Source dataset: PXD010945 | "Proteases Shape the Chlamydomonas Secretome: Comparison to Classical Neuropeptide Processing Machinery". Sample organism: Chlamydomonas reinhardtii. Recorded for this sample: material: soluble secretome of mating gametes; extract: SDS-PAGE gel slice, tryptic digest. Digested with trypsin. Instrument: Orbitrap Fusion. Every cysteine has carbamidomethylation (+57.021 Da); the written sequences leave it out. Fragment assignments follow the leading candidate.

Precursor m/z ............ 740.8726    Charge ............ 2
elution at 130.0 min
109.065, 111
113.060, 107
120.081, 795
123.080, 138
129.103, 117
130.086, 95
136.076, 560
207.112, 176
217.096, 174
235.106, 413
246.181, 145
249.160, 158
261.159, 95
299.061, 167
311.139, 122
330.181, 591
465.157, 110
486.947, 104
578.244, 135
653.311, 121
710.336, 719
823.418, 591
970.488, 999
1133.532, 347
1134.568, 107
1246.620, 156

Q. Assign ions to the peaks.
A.
| m/z | ion |
|---|---|
| 120.081 | immonium F |
| 129.103 | y1-H2O |
| 130.086 | y1-NH3 |
| 136.076 | immonium Y |
| 207.112 | a2 |
| 217.096 | b2-H2O |
| 235.106 | b2 |
| 246.181 | y2 |
| 261.159 | internal FL |
| 311.139 | internal YF |
| 330.181 | b3-H2O |
| 465.157 | internal GYED |
| 653.311 | y5 |
| 710.336 | y6 |
| 823.418 | y7 |
| 970.488 | y8 |
| 1133.532 | y9 |
| 1246.620 | y10 |

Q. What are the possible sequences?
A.
1. FSLYFLGYEDVK (99%)

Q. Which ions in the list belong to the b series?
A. b2.

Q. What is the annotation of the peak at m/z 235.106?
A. It is b2 at m/z 235.106: the first 2 residues (FS), charge 1+.

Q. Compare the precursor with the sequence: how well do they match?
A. The expected m/z is 740.8716, making the error +1.4 ppm.